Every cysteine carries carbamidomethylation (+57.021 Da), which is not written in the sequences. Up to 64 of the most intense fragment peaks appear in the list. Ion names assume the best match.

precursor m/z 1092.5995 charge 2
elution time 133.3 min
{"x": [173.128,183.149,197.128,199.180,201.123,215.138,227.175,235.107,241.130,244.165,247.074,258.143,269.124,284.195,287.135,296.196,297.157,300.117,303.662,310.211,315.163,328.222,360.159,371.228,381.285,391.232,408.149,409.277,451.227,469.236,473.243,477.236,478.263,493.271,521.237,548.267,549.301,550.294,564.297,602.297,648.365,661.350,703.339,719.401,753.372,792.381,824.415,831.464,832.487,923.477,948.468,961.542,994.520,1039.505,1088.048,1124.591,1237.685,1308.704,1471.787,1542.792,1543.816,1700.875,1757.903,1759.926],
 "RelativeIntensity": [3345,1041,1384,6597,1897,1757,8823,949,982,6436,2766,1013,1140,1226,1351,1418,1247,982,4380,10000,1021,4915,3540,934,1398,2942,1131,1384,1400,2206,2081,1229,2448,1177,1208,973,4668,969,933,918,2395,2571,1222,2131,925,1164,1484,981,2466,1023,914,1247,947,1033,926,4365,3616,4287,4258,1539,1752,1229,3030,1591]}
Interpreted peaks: 244.165: y(2); 391.232: y(3); 478.263: y(4); 549.301: y(5); 648.365: y(6); 719.401: y(7); 832.487: y(8); 961.542: y(9); 1124.591: y(10); 1237.685: y(11); 1308.704: y(12); 1471.787: y(13); 1542.792: y(14); 1700.875: y(16); 1757.903: y(17); 227.175: b(2); 328.222: b(3); 310.211: b(3)-H2O; 409.277: b(4)-H2O; 199.180: a(2); 173.128: int TV-CO; 197.128: int LT-H2O; 201.123: int TV; 215.138: int LT; 235.107: int AY; 258.143: int TVG; 284.195: int LAV; 287.135: int GGTA; 315.163: int TVGG; 371.228: int LTVG
Likeliest peptide: ILTVGGTAYAIYELAVASFPK (0.99)
Formula: C104H162N22O29; Monoisotopic mass: 2183.1878 Da; Matched intensity: 65%; Backbone bonds with an ion: 17 of 20; Protein: Cytochrome c oxidase subunit 7A2, mitochondrial (COX7A2, P14406); Residues: 60-80; Termini: one end was not made by the enzyme; Order not shown by the fragments: G6-T7, P20-K21

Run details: The study's record names Caenorhabditis elegans and Homo sapiens. The study examines how metazoan cells clear proteins made by stop codon readthrough into the 3′UTR, involving the BAG6 chaperone complex and the ribosome collision sensor GCN1. Proteomics covers affinity pull-downs (GFP-Trap interactome and mRNA pull-down of a YFP reporter) from C. elegans and samples from human HEK293 cells. Enzyme used for proteolysis: trypsin. Instrument = Q Exactive HF; fragmentation = HCD.